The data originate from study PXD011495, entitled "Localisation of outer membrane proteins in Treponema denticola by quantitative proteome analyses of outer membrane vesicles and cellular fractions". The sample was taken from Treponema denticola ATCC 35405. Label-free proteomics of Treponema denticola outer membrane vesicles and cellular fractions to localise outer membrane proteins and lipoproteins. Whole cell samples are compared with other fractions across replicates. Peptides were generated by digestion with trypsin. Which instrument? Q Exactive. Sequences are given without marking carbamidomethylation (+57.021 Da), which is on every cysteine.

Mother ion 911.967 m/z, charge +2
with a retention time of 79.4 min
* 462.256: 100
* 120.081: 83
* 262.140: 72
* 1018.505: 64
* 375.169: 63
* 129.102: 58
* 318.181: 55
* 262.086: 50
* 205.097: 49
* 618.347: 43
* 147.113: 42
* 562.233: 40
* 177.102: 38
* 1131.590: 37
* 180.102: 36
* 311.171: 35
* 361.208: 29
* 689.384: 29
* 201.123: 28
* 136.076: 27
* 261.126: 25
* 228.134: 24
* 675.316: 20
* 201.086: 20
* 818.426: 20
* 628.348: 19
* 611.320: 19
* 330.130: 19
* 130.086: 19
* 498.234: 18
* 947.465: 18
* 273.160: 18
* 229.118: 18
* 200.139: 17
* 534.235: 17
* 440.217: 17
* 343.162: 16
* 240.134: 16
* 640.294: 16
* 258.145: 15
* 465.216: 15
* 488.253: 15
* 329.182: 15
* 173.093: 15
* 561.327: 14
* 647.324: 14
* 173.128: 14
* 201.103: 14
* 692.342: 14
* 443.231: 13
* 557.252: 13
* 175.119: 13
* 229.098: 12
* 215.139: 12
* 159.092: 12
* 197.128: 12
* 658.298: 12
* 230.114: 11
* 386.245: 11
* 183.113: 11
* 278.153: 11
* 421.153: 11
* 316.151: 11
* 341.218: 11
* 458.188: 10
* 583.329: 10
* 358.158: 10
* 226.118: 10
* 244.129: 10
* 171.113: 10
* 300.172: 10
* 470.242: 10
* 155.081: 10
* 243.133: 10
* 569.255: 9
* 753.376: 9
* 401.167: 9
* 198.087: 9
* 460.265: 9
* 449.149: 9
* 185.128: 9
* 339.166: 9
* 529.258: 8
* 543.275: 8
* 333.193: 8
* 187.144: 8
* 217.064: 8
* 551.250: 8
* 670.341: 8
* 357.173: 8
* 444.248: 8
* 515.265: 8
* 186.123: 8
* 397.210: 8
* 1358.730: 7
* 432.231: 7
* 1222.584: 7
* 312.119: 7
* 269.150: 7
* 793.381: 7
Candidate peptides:
- GFLM[+15.9949]NLIAEEAGVTVDK: 0.99
Theoretical neutral mass: 1821.9183 Da | Observed mass: 1821.919 Da | Residues whose order the peaks leave open: G1-F2, N5-L6
Interpreted peaks: 462.26 y_4 | 120.08 Imm-F | 262.14 y_2 | 1018.51 y_10 | 375.17 int. LM[+15.9949]N | 129.10 y_1-H2O | 318.18 b_3 | 262.09 int. M[+15.9949]N | 205.10 b_2 | 618.35 y_6 | 147.11 y_1 | 562.23 b_5-NH3 | 177.10 a_2 | 1131.59 y_11 | 361.21 y_3 | 689.38 y_7 | 201.12 int. VT | 261.13 int. LM[+15.9949] | 228.13 int. NL | 675.32 b_6-NH3 | 201.09 int. AE | 818.43 y_8 | 628.35 b_6-CH4SO | 330.13 int. AEE | 130.09 y_1-NH3 | 947.47 y_9 | 200.14 int. NL-CO | 240.13 int. GVT-H2O | 258.15 int. GVT | 465.22 b_4 | 488.25 int. LM[+15.9949]NL | 329.18 int. AGVT | 173.09 int. AE-CO | 561.33 y_5 | 173.13 int. VT-CO | 692.34 b_6 | 183.11 int. VT-H2O | 316.15 int. TVD | 341.22 int. NLI | 244.13 y_2-H2O | 300.17 b_3-H2O | 753.38 y_14 2+ | 401.17 int. AEEA | 185.13 int. IA | 444.25 y_4-H2O | 312.12 int. AEE-H2O